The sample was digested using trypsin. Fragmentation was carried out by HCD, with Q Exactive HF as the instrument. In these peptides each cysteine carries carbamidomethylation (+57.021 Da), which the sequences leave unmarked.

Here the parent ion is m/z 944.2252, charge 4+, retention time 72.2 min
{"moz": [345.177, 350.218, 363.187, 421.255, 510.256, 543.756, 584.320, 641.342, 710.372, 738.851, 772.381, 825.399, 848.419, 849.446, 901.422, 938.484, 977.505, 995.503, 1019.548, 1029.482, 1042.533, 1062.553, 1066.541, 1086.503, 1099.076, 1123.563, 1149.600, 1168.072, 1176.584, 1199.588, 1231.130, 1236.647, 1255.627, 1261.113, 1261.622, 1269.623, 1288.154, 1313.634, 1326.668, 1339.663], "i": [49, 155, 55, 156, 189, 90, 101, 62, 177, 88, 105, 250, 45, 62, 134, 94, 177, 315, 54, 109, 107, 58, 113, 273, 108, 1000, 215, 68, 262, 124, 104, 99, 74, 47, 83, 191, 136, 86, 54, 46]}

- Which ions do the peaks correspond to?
  y3 +ESK at 363.187 | y4 +F at 510.256 | y6 +SI at 710.372 | y7 +D at 825.399 | y8 +L at 938.484 | y9 +G at 995.503 | y10 +A at 1066.541 | y11 +G at 1123.563 | y12 +I at 1236.647 | y18++ at 1042.533 | y19++ +L at 1099.076 | y20++ +T at 1149.600 | y21++ +Y at 1231.130 | y22++ +N at 1288.154 | b3 +VIH at 350.218 | b4 +A at 421.255 | b5 +Y at 584.320 | b6 +G at 641.342 | b7 +M at 772.381 | b8 +E at 901.422 | b9 +Q at 1029.482 | b10 +G at 1086.503 | b10++ at 543.756 | b11 +L at 1199.588 | b12 +N at 1313.634 | b13++ +Y at 738.851 | b20++ at 1176.584 | b21++ +W at 1269.623 | y3-H2O at 345.177 | b20-NH3++ at 1168.072 | b21-NH3++ at 1261.113 | b21-NH3++ isotope at 1261.622

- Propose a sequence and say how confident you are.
    VIHAYGMEQGLNYTLFRPFNWIGAGLDSIFESK | 0.99

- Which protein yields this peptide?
  Bifunctional UDP-4-keto-pentose/UDP-xylose synthase (H16_A1425, Q0KBR1), residues 161 to 193 (not unique: other genes encoding it, 1).

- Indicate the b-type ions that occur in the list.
  b3, b4, b5, b6, b7, b8, b9, b10, b11, b12, b13, b20 and b21.

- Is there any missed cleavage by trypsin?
  No site was missed.